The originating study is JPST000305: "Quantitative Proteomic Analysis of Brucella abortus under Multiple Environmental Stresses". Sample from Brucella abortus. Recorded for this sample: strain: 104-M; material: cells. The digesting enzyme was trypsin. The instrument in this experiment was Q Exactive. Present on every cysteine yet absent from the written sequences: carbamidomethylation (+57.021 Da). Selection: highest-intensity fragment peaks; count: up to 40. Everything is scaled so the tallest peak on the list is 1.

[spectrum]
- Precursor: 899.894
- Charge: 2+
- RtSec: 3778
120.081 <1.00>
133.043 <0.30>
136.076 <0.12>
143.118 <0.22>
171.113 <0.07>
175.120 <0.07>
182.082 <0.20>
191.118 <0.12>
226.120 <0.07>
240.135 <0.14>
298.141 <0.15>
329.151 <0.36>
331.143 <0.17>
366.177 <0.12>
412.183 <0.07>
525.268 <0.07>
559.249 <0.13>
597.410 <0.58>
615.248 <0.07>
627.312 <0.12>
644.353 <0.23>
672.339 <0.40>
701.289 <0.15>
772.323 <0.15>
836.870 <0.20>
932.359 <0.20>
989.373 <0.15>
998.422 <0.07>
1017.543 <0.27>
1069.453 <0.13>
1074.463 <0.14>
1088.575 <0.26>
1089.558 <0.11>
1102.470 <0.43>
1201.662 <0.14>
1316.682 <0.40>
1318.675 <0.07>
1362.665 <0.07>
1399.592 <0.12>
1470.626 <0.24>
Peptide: GLCAGDYDHLPEAAFY
Estimated confidence: fairly confident
Calculated monoisotopic mass: 1797.7668 Da; Cleavages seen: 7 of 15; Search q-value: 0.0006; Protein match: ATP synthase subunit beta (atpD, Q57B88); Taxon: Brucella abortus; Neutral mass: 1797.773 Da; Termini: one end was not made by the enzyme; Residues whose order the peaks leave open: G1-L2, A4-H9, P11-A13
Marked peaks: immonium F at 120.08, b_10 at 1102.47, y_2 at 329.15, immonium C(cam) at 133.04, b_14 at 1470.63, a_2 at 143.12, y_1 at 182.08, b_3 at 331.14, int. PEA at 298.14, b_9 at 989.37, a_10 at 1074.46, int. DHL at 366.18, b_13 at 1399.59, immonium Y at 136.08, b_2 at 171.11